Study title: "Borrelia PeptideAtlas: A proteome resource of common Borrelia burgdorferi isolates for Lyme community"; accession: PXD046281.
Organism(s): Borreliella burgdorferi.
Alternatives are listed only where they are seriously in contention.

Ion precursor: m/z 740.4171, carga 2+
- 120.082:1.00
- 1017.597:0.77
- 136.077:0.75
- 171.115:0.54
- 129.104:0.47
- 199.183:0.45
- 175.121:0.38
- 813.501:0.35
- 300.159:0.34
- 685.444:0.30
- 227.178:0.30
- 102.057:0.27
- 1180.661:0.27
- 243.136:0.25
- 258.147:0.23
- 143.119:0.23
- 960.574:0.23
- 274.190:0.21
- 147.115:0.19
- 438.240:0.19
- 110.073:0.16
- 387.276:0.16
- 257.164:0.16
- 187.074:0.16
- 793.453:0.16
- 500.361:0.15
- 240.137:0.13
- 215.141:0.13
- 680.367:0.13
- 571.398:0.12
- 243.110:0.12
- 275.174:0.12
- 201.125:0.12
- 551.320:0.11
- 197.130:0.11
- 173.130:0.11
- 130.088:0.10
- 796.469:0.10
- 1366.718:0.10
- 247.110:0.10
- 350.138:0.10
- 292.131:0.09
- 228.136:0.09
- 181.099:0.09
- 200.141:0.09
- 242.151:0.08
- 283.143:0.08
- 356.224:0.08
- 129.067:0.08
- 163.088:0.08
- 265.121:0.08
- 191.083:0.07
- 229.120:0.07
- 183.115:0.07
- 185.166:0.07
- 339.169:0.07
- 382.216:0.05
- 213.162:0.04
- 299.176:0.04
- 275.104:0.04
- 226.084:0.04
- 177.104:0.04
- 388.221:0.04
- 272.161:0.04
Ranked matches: {"[Acetyl]-KGPFIEKSLYQK": 0.98}
Mods: acetylation on the N-terminus
Precursor mass error: +4.3 ppm
Bonds covered: 6 of 11
Marked peaks: immonium F at 120.082, immonium Y at 136.077, b1 at 171.115, y1-H2O at 129.104, immonium E at 102.057, y2-NH3 at 258.147, a1 at 143.119, y1 at 147.115, y3 at 438.240, y2-H2O at 257.164, y2 at 275.174, y4 at 551.320, y1-NH3 at 130.088, b2 at 228.136, a2 at 200.141